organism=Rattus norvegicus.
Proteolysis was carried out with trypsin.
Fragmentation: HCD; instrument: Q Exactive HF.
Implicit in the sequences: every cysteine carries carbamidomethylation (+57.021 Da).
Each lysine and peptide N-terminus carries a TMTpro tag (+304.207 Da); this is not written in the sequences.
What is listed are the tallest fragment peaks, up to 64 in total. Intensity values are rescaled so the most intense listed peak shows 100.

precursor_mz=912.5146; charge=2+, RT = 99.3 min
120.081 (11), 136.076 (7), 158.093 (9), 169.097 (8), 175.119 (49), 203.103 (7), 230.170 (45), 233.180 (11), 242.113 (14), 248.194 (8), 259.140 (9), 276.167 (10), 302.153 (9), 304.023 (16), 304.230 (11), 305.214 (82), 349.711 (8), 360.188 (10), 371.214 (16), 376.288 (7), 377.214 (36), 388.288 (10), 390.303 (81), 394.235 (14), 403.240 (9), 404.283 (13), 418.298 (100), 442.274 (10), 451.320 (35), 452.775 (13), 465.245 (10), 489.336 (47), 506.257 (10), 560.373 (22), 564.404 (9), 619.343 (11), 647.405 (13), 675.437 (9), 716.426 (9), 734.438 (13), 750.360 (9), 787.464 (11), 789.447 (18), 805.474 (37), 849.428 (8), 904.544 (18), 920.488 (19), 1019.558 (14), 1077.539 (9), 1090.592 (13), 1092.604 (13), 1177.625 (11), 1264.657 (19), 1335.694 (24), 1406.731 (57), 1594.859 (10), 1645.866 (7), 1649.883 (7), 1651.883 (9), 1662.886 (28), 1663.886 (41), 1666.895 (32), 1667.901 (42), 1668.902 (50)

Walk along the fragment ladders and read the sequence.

The precursor is at m/z 912.5146, its charge is 2+, and its neutral mass is 1823.015 Da.

The y ions, taken from the C-terminus, build up from water plus a proton (19.018):
y1 175.119: +156.101 = R
y2 276.167: +101.048 = T
y3 377.214: +101.047 = T
y4 506.257: +129.043 = E
y5 619.343: +113.086 = L/I
y7 789.447: +170.104 = a gap that may be A + V, or G + L/I (this step gives no order)
y8 920.488: +131.041 = M
y9 1019.558: +99.070 = V
y10 1090.592: +71.034 = A
y11 1177.625: +87.033 = S
y12 1264.657: +87.032 = S
y13 1335.694: +71.037 = A
y14 1406.731: +71.037 = A
Last y ion to MH+: 417.29 = L/I with the terminal +304.21

b ions, from the N-terminus, starting at a proton (1.007):
b1 418.298: +417.291 = L/I with the terminal +304.21
b2 489.336: +71.038 = A
b3 560.373: +71.037 = A
b4 647.405: +87.032 = S
b5 734.438: +87.033 = S
b6 805.474: +71.036 = A
b7 904.544: +99.070 = V
b9 1092.604: +188.060 = a gap that may be G + M, or S + T (this step gives no order)

b 1092.604 plus y 789.447 differs from the neutral mass plus two protons by 57.02 = G
b 1092.604 plus y 619.343 differs from the neutral mass plus two protons by 113.08 = L/I

IAASSAVMGLIETTR is the matched peptide, and its calculated mass is 1823.015 Da. The mass differences alone cannot distinguish L from I.

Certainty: 0.99
Matched peaks: 158.09 y1-NH3+, 175.12 y1+, 203.10 int TT, 259.14 y2-NH3+, 276.17 y2+, 302.15 int AVM, 305.21 cleaved tag, 360.19 y3-NH3+, 377.21 y3+, 390.30 a1+, 418.30 b1+, 489.34 b2+, 506.26 y4+, 560.37 b3+, 619.34 y5+, 647.41 b4+, 716.43 b5-H2O+, 734.44 b5+, 787.46 b6-H2O+, 789.45 y7+, 805.47 b6+, 904.54 b7+, 920.49 y8+, 1019.56 y9+, 1090.59 y10+, 1092.60 b9+, 1177.63 y11+, 1264.66 y12+, 1335.69 y13+, 1406.73 y14+